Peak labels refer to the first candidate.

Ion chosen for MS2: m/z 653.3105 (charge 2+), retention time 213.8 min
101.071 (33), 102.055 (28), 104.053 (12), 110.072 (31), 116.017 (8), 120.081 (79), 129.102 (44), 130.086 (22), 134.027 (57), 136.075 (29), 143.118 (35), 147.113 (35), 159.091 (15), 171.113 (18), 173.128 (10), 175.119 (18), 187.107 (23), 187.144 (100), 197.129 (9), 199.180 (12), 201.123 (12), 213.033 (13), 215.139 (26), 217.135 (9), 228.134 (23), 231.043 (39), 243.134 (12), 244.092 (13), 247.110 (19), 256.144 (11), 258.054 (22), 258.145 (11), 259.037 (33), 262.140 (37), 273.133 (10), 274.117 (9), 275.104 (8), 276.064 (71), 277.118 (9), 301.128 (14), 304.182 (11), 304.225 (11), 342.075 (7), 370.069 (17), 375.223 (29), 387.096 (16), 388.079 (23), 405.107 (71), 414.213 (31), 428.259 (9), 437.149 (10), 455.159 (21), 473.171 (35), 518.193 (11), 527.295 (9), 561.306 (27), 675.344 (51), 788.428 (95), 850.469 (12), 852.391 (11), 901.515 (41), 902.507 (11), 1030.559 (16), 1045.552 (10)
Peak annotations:
102.06  imm. E
129.10  y1-H2O
130.09  y1-NH3
134.03  a1
147.11  y1
159.09  imm. W
215.14  EI-CO internal
228.13  IN internal
243.13  EI internal
244.09  NE internal
258.05  b2-H2O
259.04  b2-NH3
262.14  y2
273.13  NW-CO internal
276.06  b2
301.13  NW internal
375.22  y3
387.10  b3-H2O
388.08  b3-NH3
405.11  b3
414.21  INW internal
518.19  b4
527.30  IINW internal
561.31  y4
675.34  y5
788.43  y6
901.52  y7
1030.56  y8
Best candidate: C[+58.0055]NEIINWLDK 0.99
Formula: C57H88N14O19S
Theoretical neutral mass: 1304.6071 Da
Precursor mass error: -0.5 ppm
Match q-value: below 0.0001
Precursor neutral mass: 1304.606 Da

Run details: The study's record names Callithrix jacchus and Mus musculus. Conditions of this sample: health: normal; time: adult; extract: postsynaptic density fraction. Digested with trypsin. MS/MS on Q Exactive HF-X, fragmentation by HCD.